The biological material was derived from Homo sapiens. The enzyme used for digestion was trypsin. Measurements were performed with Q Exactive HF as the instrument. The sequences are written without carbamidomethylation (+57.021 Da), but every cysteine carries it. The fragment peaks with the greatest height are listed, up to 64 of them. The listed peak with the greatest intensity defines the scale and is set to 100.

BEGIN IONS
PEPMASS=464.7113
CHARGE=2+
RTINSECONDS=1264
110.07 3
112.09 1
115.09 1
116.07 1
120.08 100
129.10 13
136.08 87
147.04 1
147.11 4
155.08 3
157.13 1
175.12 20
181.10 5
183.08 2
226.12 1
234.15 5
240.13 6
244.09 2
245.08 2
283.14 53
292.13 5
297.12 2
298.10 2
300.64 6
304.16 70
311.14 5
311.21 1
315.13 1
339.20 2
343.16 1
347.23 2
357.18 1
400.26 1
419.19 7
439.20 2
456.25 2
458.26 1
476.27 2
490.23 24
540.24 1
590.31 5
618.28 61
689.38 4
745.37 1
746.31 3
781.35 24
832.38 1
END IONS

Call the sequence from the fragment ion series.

Precursor neutral mass is 927.408 Da (m/z 464.7113, charge state 2+).

y-ion ladder, read starting at the C-terminus, from H2O plus a proton (19.018):
y1 175.12: +156.10 = R
y2 304.16: +129.04 = E
y3 419.19: +115.03 = D
y4 490.23: +71.04 = A
y5 618.28: +128.05 = Q
y6 781.35: +163.07 = Y
Remainder from the last y ion to MH+: 147.07 = F

b ladder from the N-terminus, baseline proton = 1.007:
b2 311.14: +310.13 = a gap (could be F + Y, in either order)
b3 439.20: +128.06 = Q

FYQADER is the matched peptide, and its calculated mass is 927.409 Da.

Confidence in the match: confident, 99%
Annotation: imm R-NH3 = 112.09, imm F = 120.08, imm Y = 136.08, y1+ = 175.12, DE internal = 245.08, a2+ = 283.14, YQ internal = 292.13, y5-H2O++ = 300.64, y2+ = 304.16, b2+ = 311.14, QAD internal = 315.13, y3+ = 419.19, b3+ = 439.20, y4+ = 490.23, y5+ = 618.28, y6+ = 781.35